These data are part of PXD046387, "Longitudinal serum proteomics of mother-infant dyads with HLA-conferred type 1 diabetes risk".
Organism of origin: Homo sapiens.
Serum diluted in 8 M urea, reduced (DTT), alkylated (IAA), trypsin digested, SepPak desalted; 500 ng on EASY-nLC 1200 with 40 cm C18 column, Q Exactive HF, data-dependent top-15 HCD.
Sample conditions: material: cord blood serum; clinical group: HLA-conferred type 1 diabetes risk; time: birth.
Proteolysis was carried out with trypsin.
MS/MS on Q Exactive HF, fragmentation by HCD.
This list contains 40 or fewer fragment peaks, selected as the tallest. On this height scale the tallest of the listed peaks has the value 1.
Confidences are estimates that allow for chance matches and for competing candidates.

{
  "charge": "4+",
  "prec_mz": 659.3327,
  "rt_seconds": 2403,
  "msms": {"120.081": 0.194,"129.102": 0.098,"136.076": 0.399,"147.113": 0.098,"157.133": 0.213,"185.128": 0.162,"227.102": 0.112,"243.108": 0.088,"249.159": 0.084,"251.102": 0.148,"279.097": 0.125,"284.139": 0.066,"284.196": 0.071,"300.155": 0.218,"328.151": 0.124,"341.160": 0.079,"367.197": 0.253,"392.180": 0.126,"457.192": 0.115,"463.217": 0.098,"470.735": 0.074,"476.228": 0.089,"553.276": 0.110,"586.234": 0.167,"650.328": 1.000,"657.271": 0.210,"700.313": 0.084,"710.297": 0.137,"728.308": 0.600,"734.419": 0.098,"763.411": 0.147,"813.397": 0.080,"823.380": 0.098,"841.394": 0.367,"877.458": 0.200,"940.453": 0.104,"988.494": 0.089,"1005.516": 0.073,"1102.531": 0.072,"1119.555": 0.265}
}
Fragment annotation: y1+ +K 147.113, y3+ +GY 367.197, y4+ +W 553.276, y5+ +P 650.328, y6+ +L 763.411, y7+ +N 877.458, y8+ +Q 1005.516, y9+ +N 1119.555, b2+ +PE 227.102, b3+ +T 328.151, b4+ +E 457.192, b5+ +E 586.234, b6+ +A 657.271, b7+ +A 728.308, b8+ +L 841.394, b9+ +V 940.453, y1-H2O+ 129.102, y8-NH3+ 988.494, y9-NH3+ 1102.531, b7-H2O+ 710.297, b8-H2O+ 823.380, a3+ 300.155, a7+ 700.313, a8+ 813.397, internal AL-CO 157.133, internal AL 185.128, internal NQ 243.108, internal DY-CO 251.102, internal DY 279.097, internal PW 284.139, internal ALV 284.196, internal PWG 341.160, internal IDY 392.180, internal AIDY 463.217, imm. Y 136.076
Call: PETEEAALVAIDYINQNLPWGYK - very high
Mods: none | Molecular formula: C121H180N28O38 | Precursor mass error: +0.1 ppm | Intensity explained: 92% | Bond coverage: 16 of 22 | Residues whose order the peaks leave open: P1-E2, A10-I14, G21-Y22